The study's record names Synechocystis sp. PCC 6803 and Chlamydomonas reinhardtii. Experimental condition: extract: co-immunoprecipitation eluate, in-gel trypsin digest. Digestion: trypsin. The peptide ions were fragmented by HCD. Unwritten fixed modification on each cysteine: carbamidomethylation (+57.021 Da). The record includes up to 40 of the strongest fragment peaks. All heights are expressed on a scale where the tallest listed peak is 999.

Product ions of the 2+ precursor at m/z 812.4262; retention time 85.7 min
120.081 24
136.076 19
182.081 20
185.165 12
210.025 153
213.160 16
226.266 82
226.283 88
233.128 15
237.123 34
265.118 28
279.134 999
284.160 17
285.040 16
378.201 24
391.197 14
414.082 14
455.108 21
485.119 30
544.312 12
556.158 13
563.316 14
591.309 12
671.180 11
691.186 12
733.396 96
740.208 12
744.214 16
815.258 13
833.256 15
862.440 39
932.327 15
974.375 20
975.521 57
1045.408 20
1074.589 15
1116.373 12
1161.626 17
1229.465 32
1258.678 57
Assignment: TYTPSVIEPSFGIGR (prob. 99%)
Mods: none; Mass error: +4.6 ppm; Intensity explained: 18%; Bonds covered: 7 of 14; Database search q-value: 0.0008; Neutral mass: 1622.838 Da; Order not fixed by the main ion series: T1-Y2, P9-R15
Assignments: 120.08 imm(F) | 136.08 imm(Y) | 237.12 a2 | 265.12 b2 | 733.40 y7 | 862.44 y8 | 975.52 y9 | 1074.59 y10 | 1161.63 y11 | 1258.68 y12